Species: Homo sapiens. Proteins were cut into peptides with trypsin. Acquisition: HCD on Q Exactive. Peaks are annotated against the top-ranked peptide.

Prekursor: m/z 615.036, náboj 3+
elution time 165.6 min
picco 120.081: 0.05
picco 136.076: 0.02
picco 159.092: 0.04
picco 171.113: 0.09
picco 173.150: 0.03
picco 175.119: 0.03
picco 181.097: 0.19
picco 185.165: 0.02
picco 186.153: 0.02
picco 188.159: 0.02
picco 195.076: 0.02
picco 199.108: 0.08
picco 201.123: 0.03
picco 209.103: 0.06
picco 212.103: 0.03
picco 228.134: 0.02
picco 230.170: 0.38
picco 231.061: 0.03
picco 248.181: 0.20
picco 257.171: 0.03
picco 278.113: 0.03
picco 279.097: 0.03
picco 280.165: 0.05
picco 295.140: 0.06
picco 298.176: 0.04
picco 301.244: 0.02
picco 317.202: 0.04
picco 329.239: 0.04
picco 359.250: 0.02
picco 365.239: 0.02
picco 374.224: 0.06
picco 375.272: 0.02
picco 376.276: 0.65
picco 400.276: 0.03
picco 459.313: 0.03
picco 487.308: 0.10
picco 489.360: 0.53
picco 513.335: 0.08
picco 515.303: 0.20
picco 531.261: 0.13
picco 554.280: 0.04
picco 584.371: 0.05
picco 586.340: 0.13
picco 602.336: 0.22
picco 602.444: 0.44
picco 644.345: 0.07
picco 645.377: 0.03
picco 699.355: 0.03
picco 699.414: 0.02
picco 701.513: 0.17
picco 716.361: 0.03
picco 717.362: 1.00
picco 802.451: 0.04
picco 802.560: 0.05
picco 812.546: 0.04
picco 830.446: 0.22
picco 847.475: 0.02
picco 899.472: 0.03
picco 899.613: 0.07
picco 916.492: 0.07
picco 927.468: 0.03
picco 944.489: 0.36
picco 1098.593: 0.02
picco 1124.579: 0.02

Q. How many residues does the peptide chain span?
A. 13 amino acid residues.

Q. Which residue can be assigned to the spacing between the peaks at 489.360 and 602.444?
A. A gap of 113.084 fits leucine or isoleucine (L/I), residue mass 113.084.

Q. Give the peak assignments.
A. 376.276: y1 +K[TMT6plex] | 489.360: y2 +L | 602.444: y3 +L | 701.513: y4 +V | 802.560: y5 +T | 899.613: y6 +P | 317.202: b1 +[TMT6plex]-S | 374.224: b2 +G | 487.308: b3 +L | 602.336: b4 +D | 717.362: b5 +D | 830.446: b6 +I | 944.489: b7 +N | 359.250: y1-NH3 | 699.355: b5-H2O | 927.468: b7-NH3 | 1124.579: b9-H2O | 459.313: a3 | 802.451: a6 | 916.492: a7 | 171.113: GL internal | 181.097: PT-H2O internal | 199.108: PT internal | 201.123: TV internal | 212.103: NP internal | 228.134: IN internal | 231.061: DD internal | 280.165: PTV-H2O internal | 298.176: PTV internal | 230.170: whole tag

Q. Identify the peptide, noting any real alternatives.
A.
1. [TMT6plex]-SGLDDINPTVLLK[TMT6plex] [very strong, 99%]

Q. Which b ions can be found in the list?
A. b1, b2, b3, b4, b5, b6 and b7.

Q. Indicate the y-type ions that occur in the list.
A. y1, y2, y3, y4, y5 and y6.